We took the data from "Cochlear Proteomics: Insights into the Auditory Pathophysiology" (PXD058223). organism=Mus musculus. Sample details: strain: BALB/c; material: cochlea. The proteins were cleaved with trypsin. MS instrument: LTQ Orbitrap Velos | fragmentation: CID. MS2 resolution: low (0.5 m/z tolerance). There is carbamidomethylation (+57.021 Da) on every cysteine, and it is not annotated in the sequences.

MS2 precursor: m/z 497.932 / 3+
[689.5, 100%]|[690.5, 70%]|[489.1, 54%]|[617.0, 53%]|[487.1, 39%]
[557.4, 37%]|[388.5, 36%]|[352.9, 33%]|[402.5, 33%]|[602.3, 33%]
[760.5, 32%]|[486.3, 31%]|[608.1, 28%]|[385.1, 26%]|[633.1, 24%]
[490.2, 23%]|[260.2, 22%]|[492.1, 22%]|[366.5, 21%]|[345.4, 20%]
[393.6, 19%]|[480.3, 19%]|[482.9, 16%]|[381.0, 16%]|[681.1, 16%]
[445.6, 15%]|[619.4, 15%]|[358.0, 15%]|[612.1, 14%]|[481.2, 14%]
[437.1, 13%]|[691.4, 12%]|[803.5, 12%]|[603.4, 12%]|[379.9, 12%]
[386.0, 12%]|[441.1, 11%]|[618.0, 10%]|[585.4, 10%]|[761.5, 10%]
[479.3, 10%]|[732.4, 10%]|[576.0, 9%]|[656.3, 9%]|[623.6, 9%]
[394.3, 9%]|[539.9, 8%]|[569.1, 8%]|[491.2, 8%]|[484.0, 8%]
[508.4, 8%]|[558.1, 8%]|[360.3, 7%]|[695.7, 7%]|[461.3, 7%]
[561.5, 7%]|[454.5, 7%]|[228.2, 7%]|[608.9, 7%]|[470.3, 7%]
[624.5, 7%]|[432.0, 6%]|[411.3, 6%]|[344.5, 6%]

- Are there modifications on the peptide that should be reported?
  No, none to report.

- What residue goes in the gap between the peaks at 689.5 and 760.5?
  The observed gap, 71.0, agrees with the residue mass of alanine (A), 71.0.

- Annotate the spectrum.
  y2 260.2 | y4 489.1 | y5 602.3 | y6 689.5 | y6++ 345.4 | y7 760.5 | y7++ 381.0 | y10++ 569.1 | y11++ 633.1 | b2 228.2 | b4 470.3 | b5 585.4 | b6 732.4 | b7 803.5 | b7++ 402.5 | b11++ 617.0 | p-H2O+++ 492.1 | y4 isotope 490.2 | y5 isotope 603.4 | y7 isotope 761.5

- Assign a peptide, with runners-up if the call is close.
  INKNDFASLNDLK
Confidence in the match: secure
Competing matches: n/a

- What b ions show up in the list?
  b2, b4, b5, b6, b7 and b11.

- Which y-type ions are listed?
  y2, y4, y5, y6, y7, y10 and y11.